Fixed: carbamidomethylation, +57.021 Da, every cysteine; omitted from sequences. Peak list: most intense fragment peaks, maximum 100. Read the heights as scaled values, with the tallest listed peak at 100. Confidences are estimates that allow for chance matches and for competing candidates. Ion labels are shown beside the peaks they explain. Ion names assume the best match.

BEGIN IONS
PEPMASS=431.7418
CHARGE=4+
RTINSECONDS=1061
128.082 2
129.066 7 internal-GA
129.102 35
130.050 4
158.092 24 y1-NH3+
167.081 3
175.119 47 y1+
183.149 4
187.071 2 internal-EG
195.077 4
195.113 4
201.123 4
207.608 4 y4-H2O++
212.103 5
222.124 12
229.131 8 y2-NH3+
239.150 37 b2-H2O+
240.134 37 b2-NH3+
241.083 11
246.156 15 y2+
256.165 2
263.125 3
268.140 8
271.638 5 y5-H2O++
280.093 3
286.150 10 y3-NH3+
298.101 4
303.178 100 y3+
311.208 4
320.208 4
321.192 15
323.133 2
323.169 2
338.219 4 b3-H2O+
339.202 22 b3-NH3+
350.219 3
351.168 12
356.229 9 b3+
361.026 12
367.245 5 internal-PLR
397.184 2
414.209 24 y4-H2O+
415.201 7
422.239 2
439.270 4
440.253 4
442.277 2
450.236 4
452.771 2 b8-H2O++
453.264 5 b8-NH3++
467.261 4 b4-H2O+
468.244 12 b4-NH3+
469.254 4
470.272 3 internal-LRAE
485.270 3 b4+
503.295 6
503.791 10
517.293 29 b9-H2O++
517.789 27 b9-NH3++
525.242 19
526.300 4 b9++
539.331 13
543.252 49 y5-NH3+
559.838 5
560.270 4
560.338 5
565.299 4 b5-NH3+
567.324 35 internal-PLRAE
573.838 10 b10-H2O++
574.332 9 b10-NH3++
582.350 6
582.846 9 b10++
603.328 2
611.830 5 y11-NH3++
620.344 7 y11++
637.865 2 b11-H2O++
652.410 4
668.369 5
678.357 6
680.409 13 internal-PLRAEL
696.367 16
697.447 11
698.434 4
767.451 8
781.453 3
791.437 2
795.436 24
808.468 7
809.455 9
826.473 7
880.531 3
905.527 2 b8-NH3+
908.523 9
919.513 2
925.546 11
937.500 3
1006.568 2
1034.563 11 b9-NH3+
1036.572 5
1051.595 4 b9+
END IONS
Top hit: QKVEPLRAELQEGAR
Confidence: secure
Mods: none; Chemical formula: C73H126N24O24; Error: +0.2 ppm; Matched intensity: 60%; Bonds covered: 7 of 14; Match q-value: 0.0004; Organism: Homo sapiens; Observed mass: 1722.938 Da

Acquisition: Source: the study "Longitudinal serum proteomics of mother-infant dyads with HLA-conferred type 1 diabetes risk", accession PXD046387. Sample origin: Homo sapiens. Proteolysis: trypsin. MS2 spectra: HCD, acquired on Q Exactive HF.